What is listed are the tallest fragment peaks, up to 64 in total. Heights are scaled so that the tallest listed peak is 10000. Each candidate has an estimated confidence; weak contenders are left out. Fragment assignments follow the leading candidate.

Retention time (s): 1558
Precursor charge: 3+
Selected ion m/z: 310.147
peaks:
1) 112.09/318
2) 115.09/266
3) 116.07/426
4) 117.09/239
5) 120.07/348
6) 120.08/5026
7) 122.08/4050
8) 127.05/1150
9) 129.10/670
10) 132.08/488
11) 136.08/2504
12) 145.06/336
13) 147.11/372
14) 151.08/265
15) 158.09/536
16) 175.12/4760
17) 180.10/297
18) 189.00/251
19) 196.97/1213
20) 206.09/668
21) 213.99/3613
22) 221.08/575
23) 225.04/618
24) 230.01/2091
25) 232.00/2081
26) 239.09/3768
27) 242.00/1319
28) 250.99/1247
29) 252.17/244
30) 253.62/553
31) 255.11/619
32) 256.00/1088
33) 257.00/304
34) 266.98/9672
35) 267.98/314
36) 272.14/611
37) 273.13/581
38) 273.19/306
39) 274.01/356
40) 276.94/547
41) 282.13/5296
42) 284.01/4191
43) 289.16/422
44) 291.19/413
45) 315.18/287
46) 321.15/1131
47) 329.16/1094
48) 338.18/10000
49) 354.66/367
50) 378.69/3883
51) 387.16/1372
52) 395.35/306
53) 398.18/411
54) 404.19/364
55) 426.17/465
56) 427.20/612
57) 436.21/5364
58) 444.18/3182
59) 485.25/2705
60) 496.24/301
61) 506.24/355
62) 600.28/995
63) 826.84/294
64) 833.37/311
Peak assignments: 338.18 [y2], 436.21 [y6++], 120.08 [imm F], 175.12 [y1], 378.69 [y5++], 444.18 [b4], 485.25 [y3], 136.08 [imm Y], 387.16 [internal DRD], 321.15 [y2-NH3], 329.16 [b3], 600.28 [y4], 427.20 [y6-H2O++], 272.14 [internal DR], 158.09 [y1-NH3], 426.17 [b4-H2O], 145.06 [a2], 112.09 [imm R-NH3]
Plausible peptides:
1) GDRDFYR - confident
PTMs: none
Share of listed intensity explained: 45%
Bond coverage: 6 of 6
Taxon: Homo sapiens
Observed mass: 927.419 Da
Order taken from the database: none

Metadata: Taxon: Homo sapiens. Protease for the digest: trypsin. The experiment used HCD for fragmentation.